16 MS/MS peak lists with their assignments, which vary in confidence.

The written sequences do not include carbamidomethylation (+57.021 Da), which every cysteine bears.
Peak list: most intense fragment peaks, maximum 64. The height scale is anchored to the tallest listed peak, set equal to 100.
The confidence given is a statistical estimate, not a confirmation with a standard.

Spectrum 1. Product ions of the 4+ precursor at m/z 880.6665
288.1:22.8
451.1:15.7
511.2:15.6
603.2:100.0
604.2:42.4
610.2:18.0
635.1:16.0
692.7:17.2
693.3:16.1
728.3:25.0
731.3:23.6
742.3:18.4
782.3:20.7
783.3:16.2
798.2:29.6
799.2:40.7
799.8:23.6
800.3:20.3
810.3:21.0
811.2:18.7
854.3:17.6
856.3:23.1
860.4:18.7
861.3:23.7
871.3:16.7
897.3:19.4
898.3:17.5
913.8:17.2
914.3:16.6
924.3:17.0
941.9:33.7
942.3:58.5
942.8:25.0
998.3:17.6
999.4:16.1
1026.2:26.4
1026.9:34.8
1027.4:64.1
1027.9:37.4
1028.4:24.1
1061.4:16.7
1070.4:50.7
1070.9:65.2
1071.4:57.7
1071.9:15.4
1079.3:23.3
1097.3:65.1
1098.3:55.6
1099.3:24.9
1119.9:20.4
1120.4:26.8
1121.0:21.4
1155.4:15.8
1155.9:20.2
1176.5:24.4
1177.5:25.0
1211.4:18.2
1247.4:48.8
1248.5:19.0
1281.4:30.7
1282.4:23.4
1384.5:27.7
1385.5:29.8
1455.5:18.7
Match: N(deam)GDPSYYVEAIAVSGIGDIAAAHANSDEKPTEEK 95%
Calculated mass: 3518.6325 Da
Taxon: Trichodesmium erythraeum
Peak labels:
y5 603.2
y21^2+ 1070.9
b10 1097.3
y20^2+ 1027.4
y18^2+ 942.3
b10 iso1 1098.3
y11 1247.4
y5 iso1 604.2
y15^2+ 799.2
b12 1281.4
y12 iso1 1385.5
b7 798.2
y12 1384.5
y22^2+ 1120.4
b9 1026.2
y13^2+ 728.3
y10 1176.5
y6 731.3
b12 iso1 1282.4
b10-H2O 1079.3
b3 288.1
y23^2+ 1155.9
b8 897.3
y11 iso1 1248.5
y13 1455.5
y7 860.4
y19^2+ 998.3
y12^2+ 692.7
y17^2+ 913.8
y21-H2O^2+ 1061.4
b6 635.1

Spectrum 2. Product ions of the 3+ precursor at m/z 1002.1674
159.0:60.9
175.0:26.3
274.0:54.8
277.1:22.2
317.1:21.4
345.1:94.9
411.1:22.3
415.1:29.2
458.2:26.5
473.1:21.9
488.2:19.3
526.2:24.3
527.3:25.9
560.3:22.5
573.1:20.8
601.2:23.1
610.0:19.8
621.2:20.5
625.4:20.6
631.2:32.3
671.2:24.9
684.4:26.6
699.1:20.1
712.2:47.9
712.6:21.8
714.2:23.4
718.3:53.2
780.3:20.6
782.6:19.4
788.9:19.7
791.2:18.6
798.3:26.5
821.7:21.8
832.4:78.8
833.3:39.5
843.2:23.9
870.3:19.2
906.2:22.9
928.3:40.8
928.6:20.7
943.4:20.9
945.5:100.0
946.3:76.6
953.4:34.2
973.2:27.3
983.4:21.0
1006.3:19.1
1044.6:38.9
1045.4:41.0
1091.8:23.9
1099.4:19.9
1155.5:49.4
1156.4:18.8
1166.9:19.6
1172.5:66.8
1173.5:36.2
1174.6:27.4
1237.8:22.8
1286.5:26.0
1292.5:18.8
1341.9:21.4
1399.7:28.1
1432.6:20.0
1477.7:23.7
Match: SWALYQQN(deam)GNQWELLQVLNSATNAVR 55%; else SWALYQQNGN(deam)QWELLQVLNSATNAVR 10%; else SWALYQQNGNQWELLQVLN(deam)SATNAVR 10%; else SWALYQQNGNQWELLQ(deam)VLNSATNAVR 5%; else none of these 20%
Peak labels under the best match:
y9 945.5
y3 or b3 345.1
y8 832.4
y9 iso1 946.3
y11 1172.5
Imm-W 159.0
b2 or y2 274.0
y7 718.3
y11-NH3 1155.5
y8 iso1 833.3
y10 1044.6
y11 iso1 1173.5
y6 631.2
b4 458.2
y1 175.0
b12 1477.7
y5 560.3
y9^2+ 473.1
a3 317.1
b5 621.2
y11-NH3 iso1 1156.4

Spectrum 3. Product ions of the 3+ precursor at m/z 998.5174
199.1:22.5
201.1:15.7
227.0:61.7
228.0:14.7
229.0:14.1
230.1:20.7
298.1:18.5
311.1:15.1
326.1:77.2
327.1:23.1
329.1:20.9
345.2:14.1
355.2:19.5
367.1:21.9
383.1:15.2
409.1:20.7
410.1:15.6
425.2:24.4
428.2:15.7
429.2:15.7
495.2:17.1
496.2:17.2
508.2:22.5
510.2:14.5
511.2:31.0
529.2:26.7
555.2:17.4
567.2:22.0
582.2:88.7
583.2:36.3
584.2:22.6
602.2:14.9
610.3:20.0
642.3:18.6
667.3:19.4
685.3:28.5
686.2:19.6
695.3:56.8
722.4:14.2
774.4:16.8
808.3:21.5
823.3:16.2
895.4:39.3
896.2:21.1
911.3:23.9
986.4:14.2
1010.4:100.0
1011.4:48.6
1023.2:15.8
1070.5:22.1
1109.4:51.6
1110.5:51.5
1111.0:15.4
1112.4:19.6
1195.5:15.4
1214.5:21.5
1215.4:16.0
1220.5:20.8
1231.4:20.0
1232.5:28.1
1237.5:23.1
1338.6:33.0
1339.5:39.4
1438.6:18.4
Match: VGSTTTPNTTGLTPEVVTQVN(deam)SLLSQGYK 90%
Calculated mass: 2992.5241 Da
Taxon: Trichodesmium erythraeum
Peak labels:
y9 1010.4
y5 582.2
y6 695.3
y10 1109.4
y9 iso1 1011.4
y8 895.4
y5 iso1 583.2
y12 1338.6
b6-H2O 529.2
y11 1237.5
y3 367.1
b13-NH3 1214.5
y7 808.3
y8 iso1 896.2
b13 1231.4
b12-H2O 1112.4
y28-H2O^2+ 1438.6
y4 495.2
b13-NH3 iso1 1215.4
b5-H2O 428.2
b4 345.2

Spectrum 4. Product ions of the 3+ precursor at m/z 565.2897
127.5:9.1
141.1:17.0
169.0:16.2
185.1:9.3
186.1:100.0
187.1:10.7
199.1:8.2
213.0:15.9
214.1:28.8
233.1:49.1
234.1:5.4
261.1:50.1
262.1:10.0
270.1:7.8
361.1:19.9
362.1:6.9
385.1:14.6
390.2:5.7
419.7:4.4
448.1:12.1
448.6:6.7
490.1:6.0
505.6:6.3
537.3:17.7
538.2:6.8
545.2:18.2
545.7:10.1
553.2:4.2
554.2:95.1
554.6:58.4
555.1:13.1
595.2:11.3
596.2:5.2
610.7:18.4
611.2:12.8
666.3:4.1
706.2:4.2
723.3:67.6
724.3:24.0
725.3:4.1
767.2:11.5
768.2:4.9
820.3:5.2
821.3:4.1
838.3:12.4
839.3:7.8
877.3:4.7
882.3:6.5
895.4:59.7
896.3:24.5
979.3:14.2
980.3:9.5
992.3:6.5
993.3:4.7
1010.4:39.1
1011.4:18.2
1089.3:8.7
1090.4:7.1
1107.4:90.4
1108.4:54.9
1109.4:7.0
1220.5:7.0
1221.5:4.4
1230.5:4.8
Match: NVFLLPDGN(deam)GEFSRK 98%
Calculated mass: 1692.8471 Da
Taxon: Trichodesmium erythraeum
Peak labels:
a2 186.1
y10^2+ 554.2
y10 1107.4
y6 723.3
y8 895.4
y10 iso1 1108.4
y9 1010.4
b2 214.1
y8 iso1 896.3
y6 iso1 724.3
b3 361.1
y11^2+ 610.7
y10-H2O^2+ 545.2
y9 iso1 1011.4
y4 537.3
y7 838.3
y8^2+ 448.1
y7 iso1 839.3
y11 1220.5
y4 iso1 538.2
y3 390.2
y8-H2O 877.3
y11 iso1 1221.5
y6-NH3 706.2
y5 666.3

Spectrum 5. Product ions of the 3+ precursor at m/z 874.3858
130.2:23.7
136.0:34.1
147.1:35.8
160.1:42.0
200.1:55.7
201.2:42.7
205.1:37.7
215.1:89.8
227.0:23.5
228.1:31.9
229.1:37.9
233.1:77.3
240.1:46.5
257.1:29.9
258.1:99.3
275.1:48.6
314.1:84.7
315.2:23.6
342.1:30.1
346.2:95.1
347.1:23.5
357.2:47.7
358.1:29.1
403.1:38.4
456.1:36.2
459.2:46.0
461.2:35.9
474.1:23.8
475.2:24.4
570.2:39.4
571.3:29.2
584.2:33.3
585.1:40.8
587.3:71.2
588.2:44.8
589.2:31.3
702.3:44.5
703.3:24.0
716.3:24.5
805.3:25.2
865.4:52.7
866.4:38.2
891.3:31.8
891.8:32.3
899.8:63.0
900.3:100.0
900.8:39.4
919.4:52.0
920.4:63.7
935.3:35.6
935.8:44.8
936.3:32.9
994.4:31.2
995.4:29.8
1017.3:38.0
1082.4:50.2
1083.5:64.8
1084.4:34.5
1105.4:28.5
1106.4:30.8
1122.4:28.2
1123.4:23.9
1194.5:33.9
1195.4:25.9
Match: MTVEQYAPEDNQAQEYDQLAQK + a sodium ion in place of a proton (+21.982 Da) (site open) 90%
Taxon: Trichodesmium erythraeum
Peak labels:
y15^2+ 900.3
y3 346.2
b3-H2O 314.1
b2 233.1
y5 587.3
b8 920.4
y7 865.4
b18^2+ 1082.4
y2 275.1
y4 459.2
y16^2+ 935.8
y6 702.3
a2 205.1
b4 461.2
y1 147.1
Imm-Y 136.0
y8 994.4
y2-H2O 257.1
y9-NH3 1105.4
y9 1122.4
b7-H2O or b14-H2O^2+ 805.3
y6 iso1 703.3
y9 iso1 1123.4

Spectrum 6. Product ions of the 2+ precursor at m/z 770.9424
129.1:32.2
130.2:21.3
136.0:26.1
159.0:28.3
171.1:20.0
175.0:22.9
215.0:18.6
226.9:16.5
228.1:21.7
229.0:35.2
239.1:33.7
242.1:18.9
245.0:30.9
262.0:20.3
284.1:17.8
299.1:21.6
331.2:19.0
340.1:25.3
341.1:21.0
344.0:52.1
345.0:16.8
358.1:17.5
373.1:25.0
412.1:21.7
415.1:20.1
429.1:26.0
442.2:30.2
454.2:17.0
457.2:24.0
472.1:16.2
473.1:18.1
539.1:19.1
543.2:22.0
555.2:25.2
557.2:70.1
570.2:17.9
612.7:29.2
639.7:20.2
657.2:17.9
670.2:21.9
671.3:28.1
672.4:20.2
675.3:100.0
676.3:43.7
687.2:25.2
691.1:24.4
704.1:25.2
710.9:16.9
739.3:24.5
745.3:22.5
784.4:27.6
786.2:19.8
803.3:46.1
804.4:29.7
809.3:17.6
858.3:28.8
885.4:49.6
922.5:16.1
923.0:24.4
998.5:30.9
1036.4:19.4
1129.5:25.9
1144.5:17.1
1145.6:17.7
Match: IGIQMITLNPEIAK 99%
Calculated mass: 1539.8695 Da
Taxon: Trichodesmium erythraeum
Peak labels:
y5 557.2
y8 885.4
y1-H2O 129.1
y9 998.5
y4-H2O 442.2
y6 671.3
y7 784.4
y10 1129.5
b7-H2O 739.3
b5 543.2
b4 412.1
b2 171.1
y3 331.2
b3 284.1

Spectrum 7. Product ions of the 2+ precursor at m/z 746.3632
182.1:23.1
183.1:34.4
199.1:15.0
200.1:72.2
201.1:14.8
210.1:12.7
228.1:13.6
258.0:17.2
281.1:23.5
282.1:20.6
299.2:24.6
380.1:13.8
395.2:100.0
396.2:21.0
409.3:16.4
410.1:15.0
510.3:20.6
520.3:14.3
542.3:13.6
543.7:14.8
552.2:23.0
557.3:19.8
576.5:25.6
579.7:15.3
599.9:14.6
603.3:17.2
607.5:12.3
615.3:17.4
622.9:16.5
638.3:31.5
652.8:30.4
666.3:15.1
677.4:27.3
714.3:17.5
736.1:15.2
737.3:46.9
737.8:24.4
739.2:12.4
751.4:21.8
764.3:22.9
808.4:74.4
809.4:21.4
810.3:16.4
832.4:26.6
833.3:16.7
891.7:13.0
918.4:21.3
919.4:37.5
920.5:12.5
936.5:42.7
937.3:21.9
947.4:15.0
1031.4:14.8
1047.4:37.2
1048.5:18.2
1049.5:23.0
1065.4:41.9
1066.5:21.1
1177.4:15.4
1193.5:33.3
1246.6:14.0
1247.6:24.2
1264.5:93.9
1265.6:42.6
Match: QVAQEQGLQN(deam)GYR 98%
Calculated mass: 1490.7114 Da
Taxon: Trichodesmium erythraeum
Peak labels:
y3 395.2
y11 1264.5
y7 808.4
a2 200.1
prec-H2O^2+ 737.3
y8 936.5
y11 iso1 1265.6
y9 1065.4
y8-NH3 919.4
y10 1193.5
y5 638.3
b3 299.2
y11-NH3 1247.6
b3-H2O 281.1
y8 iso1 937.3
y6 751.4
y7 iso1 809.4
y9 iso1 1066.5
y3 iso1 396.2
y4 510.3
b4-H2O 409.3
b6-H2O 666.3
b2 228.1
b2-H2O 210.1
y8-NH3 iso1 920.5

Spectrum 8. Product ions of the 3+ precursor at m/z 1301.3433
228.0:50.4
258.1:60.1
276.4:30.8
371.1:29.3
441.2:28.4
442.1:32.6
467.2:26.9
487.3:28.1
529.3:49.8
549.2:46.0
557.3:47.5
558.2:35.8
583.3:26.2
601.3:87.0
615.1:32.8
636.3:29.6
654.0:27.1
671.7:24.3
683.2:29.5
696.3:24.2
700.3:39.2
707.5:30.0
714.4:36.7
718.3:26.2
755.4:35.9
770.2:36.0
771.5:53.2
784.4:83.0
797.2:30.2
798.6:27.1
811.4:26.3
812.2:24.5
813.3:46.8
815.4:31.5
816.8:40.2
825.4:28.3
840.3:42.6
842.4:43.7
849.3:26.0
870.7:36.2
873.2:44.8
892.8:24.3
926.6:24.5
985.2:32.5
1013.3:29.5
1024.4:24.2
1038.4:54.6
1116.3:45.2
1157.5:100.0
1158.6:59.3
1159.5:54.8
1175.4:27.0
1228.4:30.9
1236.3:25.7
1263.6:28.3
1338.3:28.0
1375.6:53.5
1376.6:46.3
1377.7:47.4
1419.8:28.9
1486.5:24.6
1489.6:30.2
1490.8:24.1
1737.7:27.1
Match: TVGAM(ox)NGAISTEILNPTELLEQVQFAPSMAGLNLVQK selected as M+1 90%
Calculated mass: 3900.0013 Da
Taxon: Trichodesmium erythraeum
Peak labels:
y11 1157.5
y5 601.3
b3 258.1
y13 1375.6
y7 771.5
y25^2+ 1377.7
b9-H2O 813.3
y13 iso1 1376.6
y8 842.4
y6 714.4
y8-NH3 825.4
b24^2+ 1263.6
y4 or y9^2+ 487.3
y5-H2O 583.3
b8 718.3

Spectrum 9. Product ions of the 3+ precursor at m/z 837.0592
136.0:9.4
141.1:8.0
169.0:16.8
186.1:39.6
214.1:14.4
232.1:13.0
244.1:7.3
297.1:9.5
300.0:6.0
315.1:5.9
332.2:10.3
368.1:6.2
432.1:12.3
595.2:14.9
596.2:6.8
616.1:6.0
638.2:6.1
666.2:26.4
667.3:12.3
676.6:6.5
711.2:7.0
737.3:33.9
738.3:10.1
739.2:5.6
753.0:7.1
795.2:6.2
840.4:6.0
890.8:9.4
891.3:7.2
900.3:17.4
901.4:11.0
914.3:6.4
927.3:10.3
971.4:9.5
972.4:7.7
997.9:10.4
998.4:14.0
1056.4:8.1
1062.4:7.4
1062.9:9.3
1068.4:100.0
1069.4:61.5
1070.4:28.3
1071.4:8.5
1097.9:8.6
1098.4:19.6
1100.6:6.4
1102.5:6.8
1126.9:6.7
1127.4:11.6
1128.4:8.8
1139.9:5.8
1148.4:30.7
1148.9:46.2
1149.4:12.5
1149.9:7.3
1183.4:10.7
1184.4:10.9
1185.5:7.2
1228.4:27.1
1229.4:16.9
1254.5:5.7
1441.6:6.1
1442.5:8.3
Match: not identified

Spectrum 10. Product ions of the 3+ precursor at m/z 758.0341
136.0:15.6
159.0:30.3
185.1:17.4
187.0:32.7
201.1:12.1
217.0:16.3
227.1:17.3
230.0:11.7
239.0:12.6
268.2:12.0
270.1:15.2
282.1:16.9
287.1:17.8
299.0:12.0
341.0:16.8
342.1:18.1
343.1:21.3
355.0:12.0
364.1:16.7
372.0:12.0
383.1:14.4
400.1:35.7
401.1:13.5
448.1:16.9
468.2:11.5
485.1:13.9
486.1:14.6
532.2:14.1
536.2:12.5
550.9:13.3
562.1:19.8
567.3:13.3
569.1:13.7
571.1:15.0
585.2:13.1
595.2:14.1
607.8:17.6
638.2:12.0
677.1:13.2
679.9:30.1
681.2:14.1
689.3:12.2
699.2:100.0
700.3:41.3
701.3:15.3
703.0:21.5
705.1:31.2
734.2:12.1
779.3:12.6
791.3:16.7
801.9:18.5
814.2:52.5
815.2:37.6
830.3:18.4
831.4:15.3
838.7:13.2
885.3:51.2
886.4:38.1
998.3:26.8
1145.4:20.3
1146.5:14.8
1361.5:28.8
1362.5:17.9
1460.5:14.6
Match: DALGNDIIVSEFLAN(deam)HNSGER 50%; else DALGNDIIVSEFLANHN(deam)SGER 40%
The peaks do not settle the modification site.
Taxon: Trichodesmium erythraeum
Peak labels under the best match:
y6 or b7 699.2
y7 814.2
y8 885.3
b2 187.0
a2 159.0
y12 1361.5
y9 998.3
y3-H2O 343.1
y10 1145.4
y5 562.1
y12 iso1 1362.5
y2-NH3 287.1
y4 448.1
b3-H2O or y5^2+ 282.1
y10 iso1 1146.5
y13 1460.5
b6-NH3 569.1
y11^2+ or b12^2+ 638.2

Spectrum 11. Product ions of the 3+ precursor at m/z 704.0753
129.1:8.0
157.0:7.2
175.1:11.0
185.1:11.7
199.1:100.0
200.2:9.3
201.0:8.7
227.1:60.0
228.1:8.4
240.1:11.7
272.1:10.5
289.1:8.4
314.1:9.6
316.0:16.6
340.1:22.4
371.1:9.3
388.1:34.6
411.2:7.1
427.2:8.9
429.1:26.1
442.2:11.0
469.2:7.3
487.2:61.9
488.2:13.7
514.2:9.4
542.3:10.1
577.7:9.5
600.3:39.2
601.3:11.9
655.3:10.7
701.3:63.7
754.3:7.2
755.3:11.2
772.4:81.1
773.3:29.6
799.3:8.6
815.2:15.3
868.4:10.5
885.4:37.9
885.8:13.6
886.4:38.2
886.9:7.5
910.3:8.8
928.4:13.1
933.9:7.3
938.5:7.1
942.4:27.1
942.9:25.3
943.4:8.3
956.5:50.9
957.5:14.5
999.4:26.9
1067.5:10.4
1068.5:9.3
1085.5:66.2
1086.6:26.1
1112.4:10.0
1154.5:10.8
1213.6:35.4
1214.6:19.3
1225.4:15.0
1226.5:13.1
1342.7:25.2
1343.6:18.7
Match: LILAEDIEKEALATLVVNR 99%
Calculated mass: 2109.2045 Da
Taxon: Trichodesmium erythraeum
Peak labels:
a2 199.1
y7 772.4
y10 1085.5
y6 701.3
y4 487.2
b2 227.1
y9 956.5
y5 600.3
y16^2+ 886.4
y8 885.4
y11 1213.6
y3 388.1
y7 iso1 773.3
y17^2+ 942.4
y18^2+ 999.4
y10 iso1 1086.6
y12 1342.7
b3 340.1
y11 iso1 1214.6
y12 iso1 1343.6
b11 1225.4
y9 iso1 957.5
y4 iso1 488.2
b11 iso1 1226.5
y5 iso1 601.3
y1 175.1
b10 1154.5
b6 655.3
y8-NH3 868.4
y2-NH3 272.1
b10^2+ 577.7
y3-NH3 371.1
y2 289.1
y4-H2O 469.2
y1-H2O 157.0
y7-H2O 754.3
y9-H2O 938.5
b4 411.2

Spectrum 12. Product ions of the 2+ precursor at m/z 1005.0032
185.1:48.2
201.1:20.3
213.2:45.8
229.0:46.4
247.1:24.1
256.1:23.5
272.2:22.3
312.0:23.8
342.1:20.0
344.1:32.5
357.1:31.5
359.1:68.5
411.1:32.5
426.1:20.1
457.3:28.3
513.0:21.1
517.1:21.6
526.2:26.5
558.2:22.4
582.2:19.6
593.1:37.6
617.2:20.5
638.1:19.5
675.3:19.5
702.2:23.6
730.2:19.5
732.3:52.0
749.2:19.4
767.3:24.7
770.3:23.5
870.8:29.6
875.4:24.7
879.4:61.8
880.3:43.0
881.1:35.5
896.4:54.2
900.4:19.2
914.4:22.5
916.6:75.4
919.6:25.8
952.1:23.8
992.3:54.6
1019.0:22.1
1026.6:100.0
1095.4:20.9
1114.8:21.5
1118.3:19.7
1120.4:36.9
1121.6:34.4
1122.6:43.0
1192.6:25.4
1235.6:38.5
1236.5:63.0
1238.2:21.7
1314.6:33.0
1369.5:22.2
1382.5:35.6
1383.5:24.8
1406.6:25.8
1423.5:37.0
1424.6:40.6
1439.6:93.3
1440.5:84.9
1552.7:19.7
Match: LVEDIGFDQLNTAAYSPR 99%
Calculated mass: 2007.9902 Da
Taxon: Trichodesmium erythraeum
Peak labels:
y13 1439.6
y13 iso1 1440.5
y3 359.1
y8 879.4
y9 992.3
a2 185.1
b2 213.2
y8 iso1 880.3
y11 1235.6
y5 593.1
y10 1120.4
y12 1382.5
b4 457.3
y12 iso1 1383.5
y2 272.2
b3 342.1
y14 1552.7

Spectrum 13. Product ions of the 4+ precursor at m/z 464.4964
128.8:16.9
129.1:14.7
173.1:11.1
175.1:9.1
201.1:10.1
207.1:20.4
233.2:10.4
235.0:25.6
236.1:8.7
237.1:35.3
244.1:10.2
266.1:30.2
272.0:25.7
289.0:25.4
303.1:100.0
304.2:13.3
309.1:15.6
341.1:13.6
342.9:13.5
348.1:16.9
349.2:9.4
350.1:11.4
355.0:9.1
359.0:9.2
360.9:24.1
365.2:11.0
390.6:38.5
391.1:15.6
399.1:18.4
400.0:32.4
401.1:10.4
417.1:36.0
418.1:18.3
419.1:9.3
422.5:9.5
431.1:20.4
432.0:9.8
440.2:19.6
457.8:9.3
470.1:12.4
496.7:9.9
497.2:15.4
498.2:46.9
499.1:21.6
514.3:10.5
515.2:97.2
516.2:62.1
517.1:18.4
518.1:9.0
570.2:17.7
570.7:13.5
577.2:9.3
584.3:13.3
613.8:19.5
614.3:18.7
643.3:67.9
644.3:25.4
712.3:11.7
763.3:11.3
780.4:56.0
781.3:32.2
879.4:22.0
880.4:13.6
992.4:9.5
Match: QCQVLSFIVHKPN(deam)QR 85%; else QCQVLSFIVHKPNQ(deam)R 10%
The peaks do not settle the modification site.
Calculated mass: 1853.9570 Da
Taxon: Trichodesmium erythraeum
Peak labels under the best match:
y2 303.1
y4 515.2
y5 643.3
y6 780.4
b4-H2O or y4-NH3 498.2
y6^2+ 390.6
b3 417.1
y6 iso1 781.3
b2-NH3 272.0
b2 289.0
y5 iso1 644.3
y7 879.4
y7^2+ 440.2
y10^2+ 613.8
b3-H2O 399.1
y9^2+ 570.2
y7 iso1 880.4
y6-NH3 763.3
y8^2+ 496.7
y1 175.1

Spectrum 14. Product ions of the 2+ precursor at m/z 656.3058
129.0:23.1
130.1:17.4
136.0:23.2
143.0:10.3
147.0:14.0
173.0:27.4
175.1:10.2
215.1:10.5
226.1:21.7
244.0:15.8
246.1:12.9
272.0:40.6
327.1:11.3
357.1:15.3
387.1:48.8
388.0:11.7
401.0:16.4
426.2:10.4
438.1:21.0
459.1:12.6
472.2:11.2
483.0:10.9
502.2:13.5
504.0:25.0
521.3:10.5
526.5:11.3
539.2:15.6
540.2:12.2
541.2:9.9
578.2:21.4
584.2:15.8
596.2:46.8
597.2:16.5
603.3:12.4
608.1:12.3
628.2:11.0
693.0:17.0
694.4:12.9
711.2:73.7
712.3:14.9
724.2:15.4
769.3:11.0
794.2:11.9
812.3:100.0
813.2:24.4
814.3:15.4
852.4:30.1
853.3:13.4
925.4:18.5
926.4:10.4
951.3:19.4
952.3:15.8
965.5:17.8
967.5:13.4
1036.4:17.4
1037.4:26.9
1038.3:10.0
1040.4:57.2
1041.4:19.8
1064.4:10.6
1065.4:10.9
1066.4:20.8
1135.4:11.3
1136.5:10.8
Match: DGVDITN(deam)GTGSFK 98%
Calculated mass: 1310.5990 Da
Taxon: Trichodesmium erythraeum
Peak labels:
y8 812.3
y7 711.2
y10 1040.4
b4 387.1
y6 596.2
b3 272.0
b2 173.0
y8 iso1 813.2
y1-H2O 129.0
y6-H2O 578.2
y4 438.1
y10 iso1 1041.4
y9 925.4
y6 iso1 597.2
a3 244.0
y5 539.2
y7 iso1 712.3
y1 147.0
y8-H2O 794.2
b4 iso1 388.0
a5 472.2
y9 iso1 926.4

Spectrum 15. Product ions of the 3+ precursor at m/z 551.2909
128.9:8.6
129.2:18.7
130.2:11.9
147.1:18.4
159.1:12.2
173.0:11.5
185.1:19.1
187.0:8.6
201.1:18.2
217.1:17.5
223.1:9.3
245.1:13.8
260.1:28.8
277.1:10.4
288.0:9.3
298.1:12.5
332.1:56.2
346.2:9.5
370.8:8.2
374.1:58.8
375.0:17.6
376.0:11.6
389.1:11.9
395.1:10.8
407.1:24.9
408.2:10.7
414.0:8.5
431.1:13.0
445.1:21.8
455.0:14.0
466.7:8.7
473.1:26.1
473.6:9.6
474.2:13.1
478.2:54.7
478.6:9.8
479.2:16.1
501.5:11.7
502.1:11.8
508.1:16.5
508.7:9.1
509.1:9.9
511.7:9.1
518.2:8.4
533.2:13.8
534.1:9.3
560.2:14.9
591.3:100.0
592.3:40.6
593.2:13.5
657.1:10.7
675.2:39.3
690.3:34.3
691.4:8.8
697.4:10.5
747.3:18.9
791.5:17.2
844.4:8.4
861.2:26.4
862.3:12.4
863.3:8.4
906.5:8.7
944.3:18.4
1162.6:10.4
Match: PFEVSDADTVLAFLK 99%
Calculated mass: 1650.8505 Da
Taxon: Trichodesmium erythraeum
Peak labels:
y5 591.3
b3 or b7^2+ 374.1
y4 478.2
y5 iso1 592.3
b6 675.2
y6 690.3
y2 260.1
b8 861.2
b4 473.1
y3 407.1
b9-H2O 944.3
y1 147.1
a2 217.1
y7 791.5
b5 560.2
b2 245.1
b8^2+ 431.1
b8 iso1 862.3
y3-H2O 389.1
b6-H2O 657.1
a3 or y6^2+ 346.2
y6 iso1 691.4
y8 906.5

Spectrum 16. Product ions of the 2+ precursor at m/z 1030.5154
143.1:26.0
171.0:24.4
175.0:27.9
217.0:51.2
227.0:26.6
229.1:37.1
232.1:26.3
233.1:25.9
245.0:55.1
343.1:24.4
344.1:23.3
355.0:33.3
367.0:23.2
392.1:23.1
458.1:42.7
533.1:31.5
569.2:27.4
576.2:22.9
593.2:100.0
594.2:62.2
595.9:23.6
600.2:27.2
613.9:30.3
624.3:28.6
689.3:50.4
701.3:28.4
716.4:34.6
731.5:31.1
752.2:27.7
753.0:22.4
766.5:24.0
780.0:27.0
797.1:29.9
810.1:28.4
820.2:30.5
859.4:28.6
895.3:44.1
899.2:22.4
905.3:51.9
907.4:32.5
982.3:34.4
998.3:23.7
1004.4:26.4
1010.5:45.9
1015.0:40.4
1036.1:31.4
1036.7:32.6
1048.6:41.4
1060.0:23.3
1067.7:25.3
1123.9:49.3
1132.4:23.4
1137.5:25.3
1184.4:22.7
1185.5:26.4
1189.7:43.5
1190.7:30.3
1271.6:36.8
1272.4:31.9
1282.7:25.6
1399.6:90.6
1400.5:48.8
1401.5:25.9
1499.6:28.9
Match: AVFPFVQSYNSNIPTYGR 99%
Calculated mass: 2059.0163 Da
Taxon: Trichodesmium erythraeum
Peak labels:
y5 593.2
y12 1399.6
y12 iso1 1400.5
y11 1271.6
y8 907.4
y11 iso1 1272.4
y7 820.2
b8-NH3 859.4
y1 175.0
y9-NH3 1004.4
y2 232.1
a2 143.1
b2 171.0
y5-NH3 576.2
y10 1184.4

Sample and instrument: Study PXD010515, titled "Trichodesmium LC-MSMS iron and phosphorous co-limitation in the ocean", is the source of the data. Species sampled: Trichodesmium erythraeum IMS101. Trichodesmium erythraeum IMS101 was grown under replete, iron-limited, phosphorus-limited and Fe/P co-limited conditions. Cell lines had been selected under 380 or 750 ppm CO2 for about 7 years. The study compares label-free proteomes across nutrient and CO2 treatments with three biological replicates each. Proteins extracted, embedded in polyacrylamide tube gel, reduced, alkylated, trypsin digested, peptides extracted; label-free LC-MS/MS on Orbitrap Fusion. Recorded for this sample: strain: IMS101. Digestion of the proteins employed trypsin. The spectra were recorded on Orbitrap Fusion. MS2 resolution: low (0.5 m/z tolerance).